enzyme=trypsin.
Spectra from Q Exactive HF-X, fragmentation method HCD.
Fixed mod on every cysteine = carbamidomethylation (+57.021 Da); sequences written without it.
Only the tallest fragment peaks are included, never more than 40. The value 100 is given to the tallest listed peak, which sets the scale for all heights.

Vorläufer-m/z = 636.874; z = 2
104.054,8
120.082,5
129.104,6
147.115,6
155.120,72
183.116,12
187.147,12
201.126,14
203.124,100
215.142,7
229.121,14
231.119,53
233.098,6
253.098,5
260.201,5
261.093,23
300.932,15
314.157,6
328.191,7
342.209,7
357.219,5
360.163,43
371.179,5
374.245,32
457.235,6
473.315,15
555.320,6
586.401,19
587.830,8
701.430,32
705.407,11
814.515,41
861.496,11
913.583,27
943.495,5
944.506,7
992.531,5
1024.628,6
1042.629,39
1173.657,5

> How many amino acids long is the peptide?
Number of residues: 11.

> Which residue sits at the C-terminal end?
K (lysine).

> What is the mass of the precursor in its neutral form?
1271.733 Da, found by subtracting 1.00728 from the m/z and multiplying the difference by 2.

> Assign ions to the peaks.
147.12 = y_1 +K, 260.20 = y_2 +L, 374.25 = y_3 +N, 473.32 = y_4 +V, 586.40 = y_5 +L, 701.43 = y_6 +D, 814.52 = y_7 +L, 913.58 = y_8 +V, 1042.63 = y_9 +E, 231.12 = b_2 +VM, 360.16 = b_3 +E, 129.10 = y_1-H2O, 357.22 = y_3-NH3, 342.21 = y_6-H2O++, 1024.63 = y_9-H2O, 203.12 = a_2, 201.13 = internal-EV-CO, 229.12 = internal-EV, 233.10 = internal-ME-CO, 261.09 = internal-ME, 328.19 = internal-VLD, 457.24 = internal-EVLD, 104.05 = Imm-M

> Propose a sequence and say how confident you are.
VMEVLDLVNLK
Confidence in the match: 99%
Not ruled out: none found

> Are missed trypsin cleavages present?
Count: 0.

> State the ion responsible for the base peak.
The peak at m/z 203.124 belongs to a_2, i.e. the first 2 residues (VM), charge 1+, minus CO.

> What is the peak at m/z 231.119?
For m/z 231.119, the assignment is b_2: the first 2 residues (VM), charge 1+.